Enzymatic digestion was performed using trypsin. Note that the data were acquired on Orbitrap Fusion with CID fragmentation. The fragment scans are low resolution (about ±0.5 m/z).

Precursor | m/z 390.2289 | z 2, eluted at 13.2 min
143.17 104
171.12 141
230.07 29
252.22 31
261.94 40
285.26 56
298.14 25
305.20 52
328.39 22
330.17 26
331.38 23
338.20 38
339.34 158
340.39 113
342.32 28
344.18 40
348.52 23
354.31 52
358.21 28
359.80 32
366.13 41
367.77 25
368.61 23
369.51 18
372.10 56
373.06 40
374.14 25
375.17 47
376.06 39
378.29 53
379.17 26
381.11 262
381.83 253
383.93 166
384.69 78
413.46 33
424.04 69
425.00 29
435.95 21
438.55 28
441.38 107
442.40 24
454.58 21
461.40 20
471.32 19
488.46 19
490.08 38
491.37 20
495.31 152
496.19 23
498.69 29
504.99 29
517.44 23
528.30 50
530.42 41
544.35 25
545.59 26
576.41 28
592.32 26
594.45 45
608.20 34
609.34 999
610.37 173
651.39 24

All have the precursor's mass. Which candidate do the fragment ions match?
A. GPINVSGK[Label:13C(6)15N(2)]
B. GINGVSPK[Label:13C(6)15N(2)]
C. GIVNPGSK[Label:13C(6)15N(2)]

Candidate B. Counting the matched b and y ions gives 1 for A, 11 for B and 4 for C.

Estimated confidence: 0.99
Fragment matches:
mz,ion
143.17,a2
171.12,b2
252.22,y2
285.26,b3
339.34,y3
381.11,parent-H2O²⁺
441.38,b5
442.40,b5 iso1
495.31,y5
496.19,y5 iso1
528.30,b6
592.32,y6-NH3
609.34,y6
610.37,y6 iso1